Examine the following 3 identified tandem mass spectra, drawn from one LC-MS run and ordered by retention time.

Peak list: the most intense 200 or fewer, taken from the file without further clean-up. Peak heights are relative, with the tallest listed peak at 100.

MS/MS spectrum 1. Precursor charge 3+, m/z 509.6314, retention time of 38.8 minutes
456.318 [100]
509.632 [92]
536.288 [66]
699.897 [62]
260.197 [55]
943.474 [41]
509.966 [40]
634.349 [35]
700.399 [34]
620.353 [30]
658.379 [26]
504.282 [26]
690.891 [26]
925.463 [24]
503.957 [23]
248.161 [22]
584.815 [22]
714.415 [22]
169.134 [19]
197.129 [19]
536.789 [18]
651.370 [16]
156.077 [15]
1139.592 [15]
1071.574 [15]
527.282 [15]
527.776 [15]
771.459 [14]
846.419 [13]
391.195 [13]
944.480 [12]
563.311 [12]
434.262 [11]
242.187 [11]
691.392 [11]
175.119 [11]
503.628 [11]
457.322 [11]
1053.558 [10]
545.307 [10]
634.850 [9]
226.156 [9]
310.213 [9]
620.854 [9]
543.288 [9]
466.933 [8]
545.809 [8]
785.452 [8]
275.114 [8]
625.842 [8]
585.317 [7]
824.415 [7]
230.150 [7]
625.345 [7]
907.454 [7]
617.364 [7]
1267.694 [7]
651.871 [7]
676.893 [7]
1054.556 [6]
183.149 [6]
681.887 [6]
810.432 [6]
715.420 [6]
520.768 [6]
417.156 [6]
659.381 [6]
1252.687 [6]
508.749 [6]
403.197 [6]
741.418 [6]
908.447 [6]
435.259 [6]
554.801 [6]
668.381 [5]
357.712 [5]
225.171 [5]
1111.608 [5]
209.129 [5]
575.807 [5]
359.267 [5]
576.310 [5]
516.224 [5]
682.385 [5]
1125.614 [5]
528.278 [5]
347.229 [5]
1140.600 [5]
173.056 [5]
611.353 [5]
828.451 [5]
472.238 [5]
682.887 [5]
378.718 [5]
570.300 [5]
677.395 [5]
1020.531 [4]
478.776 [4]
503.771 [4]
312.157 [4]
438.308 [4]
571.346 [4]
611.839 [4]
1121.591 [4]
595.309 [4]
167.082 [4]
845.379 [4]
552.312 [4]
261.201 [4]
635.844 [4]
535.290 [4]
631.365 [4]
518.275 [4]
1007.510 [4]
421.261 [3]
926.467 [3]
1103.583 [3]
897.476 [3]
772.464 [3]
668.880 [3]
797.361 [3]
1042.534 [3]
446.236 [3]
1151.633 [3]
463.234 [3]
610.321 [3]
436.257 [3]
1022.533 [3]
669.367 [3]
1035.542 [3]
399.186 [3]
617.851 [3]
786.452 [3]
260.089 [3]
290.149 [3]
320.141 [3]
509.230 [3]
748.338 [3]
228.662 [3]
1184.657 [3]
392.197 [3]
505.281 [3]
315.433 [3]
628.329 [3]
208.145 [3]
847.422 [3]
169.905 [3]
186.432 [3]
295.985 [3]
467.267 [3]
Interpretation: SVTKKPDLSDPVLK, 99%
Ion assignments:
260.197,y2
359.267,y3
456.318,y4
228.662,y4(2+)
571.346,y5
658.379,y6
771.459,y7
378.718,b7(2+)
435.259,b8(2+)
478.776,b9(2+)
1071.574,b10
536.288,b10(2+)
584.815,b11(2+)
1267.694,b12
634.349,b12(2+)
690.891,b13(2+)
242.187,y2-H2O
438.308,y4-H2O
1053.558,b10-H2O
527.282,b10-H2O(2+)
527.776,b10-NH3(2+)
575.807,b11-H2O(2+)
625.345,b12-H2O(2+)
625.842,b12-NH3(2+)
681.887,b13-H2O(2+)
503.628,precursor-H2O(3+)
503.957,precursor-NH3(3+)
509.632,precursor(3+)
169.134,internal PV-CO
197.129,internal PV
226.156,internal KP
230.150,internal TK
310.213,internal PVL
312.157,internal DPV
399.186,internal SDPV
261.201,y2 iso1
457.322,y4 iso1
509.966,precursor(3+) iso1
528.278,b10-NH3(2+) iso1
536.789,b10(2+) iso1
576.310,b11-H2O(2+) iso1
585.317,b11(2+) iso1
634.850,b12(2+) iso1
659.381,y6 iso1
682.385,b13-H2O(2+) iso1
682.887,b13-H2O(2+) iso2
691.392,b13(2+) iso1
772.464,y7 iso1
1054.556,b10-H2O iso1

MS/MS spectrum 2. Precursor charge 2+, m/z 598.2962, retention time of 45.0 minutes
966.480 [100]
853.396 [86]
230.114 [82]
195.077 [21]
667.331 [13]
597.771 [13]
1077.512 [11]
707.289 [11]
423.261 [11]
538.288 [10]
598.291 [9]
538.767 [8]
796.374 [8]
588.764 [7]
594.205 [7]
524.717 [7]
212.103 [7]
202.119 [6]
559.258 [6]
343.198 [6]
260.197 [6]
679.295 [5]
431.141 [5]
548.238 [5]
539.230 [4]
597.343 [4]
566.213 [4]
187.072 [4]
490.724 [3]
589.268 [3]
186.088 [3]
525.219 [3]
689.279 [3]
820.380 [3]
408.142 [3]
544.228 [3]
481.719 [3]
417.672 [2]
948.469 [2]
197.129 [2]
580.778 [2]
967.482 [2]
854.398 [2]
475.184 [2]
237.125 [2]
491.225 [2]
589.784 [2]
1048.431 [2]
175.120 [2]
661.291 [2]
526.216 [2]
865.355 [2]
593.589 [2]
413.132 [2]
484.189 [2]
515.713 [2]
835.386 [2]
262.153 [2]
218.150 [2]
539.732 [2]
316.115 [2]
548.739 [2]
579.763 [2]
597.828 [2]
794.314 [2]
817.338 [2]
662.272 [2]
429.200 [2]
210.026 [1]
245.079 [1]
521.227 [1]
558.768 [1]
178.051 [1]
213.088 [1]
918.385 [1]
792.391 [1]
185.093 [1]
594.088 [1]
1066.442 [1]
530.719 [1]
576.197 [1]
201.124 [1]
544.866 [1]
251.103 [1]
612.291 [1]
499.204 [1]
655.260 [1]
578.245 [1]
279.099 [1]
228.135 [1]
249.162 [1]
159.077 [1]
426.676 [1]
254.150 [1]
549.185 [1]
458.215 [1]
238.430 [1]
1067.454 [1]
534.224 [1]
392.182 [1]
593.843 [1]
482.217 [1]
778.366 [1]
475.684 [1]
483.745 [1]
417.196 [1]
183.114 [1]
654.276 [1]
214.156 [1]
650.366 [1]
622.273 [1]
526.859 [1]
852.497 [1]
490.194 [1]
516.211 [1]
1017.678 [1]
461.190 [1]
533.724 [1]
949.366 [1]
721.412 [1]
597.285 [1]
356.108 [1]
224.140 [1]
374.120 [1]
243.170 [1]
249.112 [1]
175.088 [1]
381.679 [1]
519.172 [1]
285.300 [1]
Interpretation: TQIGEEDYLK, 99%
Ion assignments:
260.197,y2
423.261,y3
538.288,y4
667.331,y5
796.374,y6
853.396,y7
966.480,y8
483.745,y8(2+)
230.114,b2
343.198,b3
243.170,y2-NH3
778.366,y6-H2O
835.386,y7-H2O
948.469,y8-H2O
1077.512,y9-NH3
538.767,y9-H2O(2+)
212.103,b2-H2O
213.088,b2-NH3
918.385,b8-H2O
202.119,a2
589.784,precursor-NH3(2+)
159.077,internal GE-CO
187.072,internal GE
245.079,internal ED
251.103,internal DY-CO
279.099,internal DY
316.115,internal GEE
356.108,internal EED-H2O
374.120,internal EED
392.182,internal DYL
408.142,internal EDY
429.200,internal IGEE
431.141,internal GEED
521.227,internal EDYL
854.398,y7 iso1
967.482,y8 iso1

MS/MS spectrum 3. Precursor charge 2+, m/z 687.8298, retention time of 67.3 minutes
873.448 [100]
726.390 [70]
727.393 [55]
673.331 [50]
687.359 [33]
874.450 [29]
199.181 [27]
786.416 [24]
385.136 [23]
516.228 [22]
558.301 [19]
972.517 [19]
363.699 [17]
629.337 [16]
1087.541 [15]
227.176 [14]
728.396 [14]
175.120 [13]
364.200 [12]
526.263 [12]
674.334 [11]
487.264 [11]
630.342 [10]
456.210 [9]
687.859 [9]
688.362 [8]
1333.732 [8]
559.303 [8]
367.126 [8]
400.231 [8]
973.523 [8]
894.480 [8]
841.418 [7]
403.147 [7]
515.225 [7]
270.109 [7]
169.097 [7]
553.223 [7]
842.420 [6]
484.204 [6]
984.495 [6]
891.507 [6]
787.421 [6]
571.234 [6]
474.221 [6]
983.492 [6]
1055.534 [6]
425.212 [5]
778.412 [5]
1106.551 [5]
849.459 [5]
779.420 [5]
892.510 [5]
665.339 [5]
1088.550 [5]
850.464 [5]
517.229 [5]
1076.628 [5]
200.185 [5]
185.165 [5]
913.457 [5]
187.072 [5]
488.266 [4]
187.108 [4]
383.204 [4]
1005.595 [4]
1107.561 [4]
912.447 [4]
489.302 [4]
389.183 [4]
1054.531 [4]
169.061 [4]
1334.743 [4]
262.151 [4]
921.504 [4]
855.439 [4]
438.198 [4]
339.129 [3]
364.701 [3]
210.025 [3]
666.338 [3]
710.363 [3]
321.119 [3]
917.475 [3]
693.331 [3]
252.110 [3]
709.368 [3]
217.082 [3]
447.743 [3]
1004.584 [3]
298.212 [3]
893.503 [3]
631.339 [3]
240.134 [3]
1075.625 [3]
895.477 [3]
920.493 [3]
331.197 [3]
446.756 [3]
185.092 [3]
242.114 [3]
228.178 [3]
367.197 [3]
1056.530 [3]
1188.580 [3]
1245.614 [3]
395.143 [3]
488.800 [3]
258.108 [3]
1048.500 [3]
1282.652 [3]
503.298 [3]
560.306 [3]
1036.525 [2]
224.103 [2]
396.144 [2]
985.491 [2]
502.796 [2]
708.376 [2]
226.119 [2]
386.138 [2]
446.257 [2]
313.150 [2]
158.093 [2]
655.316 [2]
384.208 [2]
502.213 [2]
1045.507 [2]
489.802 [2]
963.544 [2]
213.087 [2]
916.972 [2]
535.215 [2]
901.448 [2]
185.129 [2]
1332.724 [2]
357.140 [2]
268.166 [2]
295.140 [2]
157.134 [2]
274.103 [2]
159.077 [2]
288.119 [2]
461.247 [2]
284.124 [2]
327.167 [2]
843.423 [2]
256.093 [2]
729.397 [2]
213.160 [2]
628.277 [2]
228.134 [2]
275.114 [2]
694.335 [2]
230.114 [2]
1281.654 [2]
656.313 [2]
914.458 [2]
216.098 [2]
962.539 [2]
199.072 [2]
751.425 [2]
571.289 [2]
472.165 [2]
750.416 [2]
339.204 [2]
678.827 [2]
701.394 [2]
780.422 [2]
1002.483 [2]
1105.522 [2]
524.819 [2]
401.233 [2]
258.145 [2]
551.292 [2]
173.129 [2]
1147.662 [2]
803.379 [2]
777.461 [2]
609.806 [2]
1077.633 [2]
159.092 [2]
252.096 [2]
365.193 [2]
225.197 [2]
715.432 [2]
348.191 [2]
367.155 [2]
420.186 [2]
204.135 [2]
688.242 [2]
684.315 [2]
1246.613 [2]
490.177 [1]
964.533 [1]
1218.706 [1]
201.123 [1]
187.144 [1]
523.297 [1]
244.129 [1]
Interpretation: EGTDVSIFTYSR, 99%
Ion assignments:
175.120,y1
262.151,y2
425.212,y3
526.263,y4
673.331,y5
786.416,y6
873.448,y7
972.517,y8
1087.541,y9
1245.614,y11
187.072,b2
288.119,b3
403.147,b4
502.213,b5
158.093,y1-NH3
655.316,y5-H2O
855.439,y7-H2O
169.061,b2-H2O
270.109,b3-H2O
385.136,b4-H2O
484.204,b5-H2O
571.234,b6-H2O
684.315,b7-H2O
159.077,a2
474.221,a5
678.827,precursor-H2O(2+)
169.097,internal VS-H2O
173.129,internal SI-CO
187.108,internal VS
199.072,internal TD-H2O
201.123,internal SI
217.082,internal TD
256.093,internal GTD-H2O
274.103,internal GTD
348.191,internal SIF
386.138,b4-H2O iso1
656.313,y5-H2O iso1
674.334,y5 iso1
787.421,y6 iso1
874.450,y7 iso1
973.523,y8 iso1
1088.550,y9 iso1
1246.613,y11 iso1
Likely also present: LLATLQHNLAAADPAASPQR [z=3] - b2 227.176, b3 298.212, y3 400.231, y4 487.264, y5 558.301, y6 629.337, y7 726.390, b7 777.461, y8 841.418, b8 891.507, y10 983.492, b9 1004.584, y11 1054.531, b10 1075.625, y13 1281.654, b13 1332.724

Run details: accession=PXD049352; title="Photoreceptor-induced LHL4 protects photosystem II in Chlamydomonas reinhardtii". Sampled organism(s): Chlamydomonas reinhardtii. Mildly lysed cells crosslinked with DMTMM, thylakoids purified and separated by BN-PAGE; LHL4 bands excised, re-crosslinked, in-gel digested; 180 min LC gradient, Orbitrap Exploris 480, stepped HCD, charge 3-8. The proteins were cleaved with trypsin. For these measurements the instrument was Orbitrap Exploris 480.